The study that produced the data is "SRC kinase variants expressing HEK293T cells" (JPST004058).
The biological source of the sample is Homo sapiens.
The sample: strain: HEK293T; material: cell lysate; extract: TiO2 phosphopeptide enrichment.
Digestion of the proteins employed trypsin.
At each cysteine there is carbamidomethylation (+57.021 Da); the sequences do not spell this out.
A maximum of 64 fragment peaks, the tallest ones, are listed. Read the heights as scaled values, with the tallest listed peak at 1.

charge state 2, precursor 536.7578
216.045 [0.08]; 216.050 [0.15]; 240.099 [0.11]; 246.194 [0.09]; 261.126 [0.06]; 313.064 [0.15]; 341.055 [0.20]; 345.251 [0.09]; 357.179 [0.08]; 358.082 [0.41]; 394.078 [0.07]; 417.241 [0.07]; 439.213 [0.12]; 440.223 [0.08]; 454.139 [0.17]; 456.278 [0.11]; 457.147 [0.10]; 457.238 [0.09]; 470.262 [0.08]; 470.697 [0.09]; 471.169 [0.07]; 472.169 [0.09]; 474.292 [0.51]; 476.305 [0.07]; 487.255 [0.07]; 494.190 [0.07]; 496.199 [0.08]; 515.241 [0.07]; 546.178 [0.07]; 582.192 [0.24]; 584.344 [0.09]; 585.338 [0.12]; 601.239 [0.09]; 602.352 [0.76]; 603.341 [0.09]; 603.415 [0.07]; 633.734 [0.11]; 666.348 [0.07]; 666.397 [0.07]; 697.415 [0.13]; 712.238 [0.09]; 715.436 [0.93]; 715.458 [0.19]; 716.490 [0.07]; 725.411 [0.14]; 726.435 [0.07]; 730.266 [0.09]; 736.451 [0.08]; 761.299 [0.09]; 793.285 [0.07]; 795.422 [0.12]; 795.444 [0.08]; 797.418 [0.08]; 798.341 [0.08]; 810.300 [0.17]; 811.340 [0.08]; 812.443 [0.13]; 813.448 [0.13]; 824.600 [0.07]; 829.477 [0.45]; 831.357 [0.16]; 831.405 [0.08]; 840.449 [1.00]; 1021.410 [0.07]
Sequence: Y[Phospho]NLQEVVK (near certain)
Mods: phosphorylation on Y1
Calculated mass: 1071.5002 Da
Matched intensity: 48%
Cleavages seen: 5 of 7
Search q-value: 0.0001
Protein's organism: Homo sapiens
Order taken from the database: V6-K8
Peaks accounted for:
216.045: a1
341.055: b2-NH3
345.251: y3
357.179: internal-QEV
358.082: b2
454.139: b3-NH3
456.278: y4-H2O
470.262: internal-LQEV
471.169: b3
474.292: y4
582.192: b4-NH3
584.344: y5-H2O
602.352: y5
697.415: y6-H2O
715.436: y6
810.300: b6-NH3
812.443: y7-NH3
829.477: y7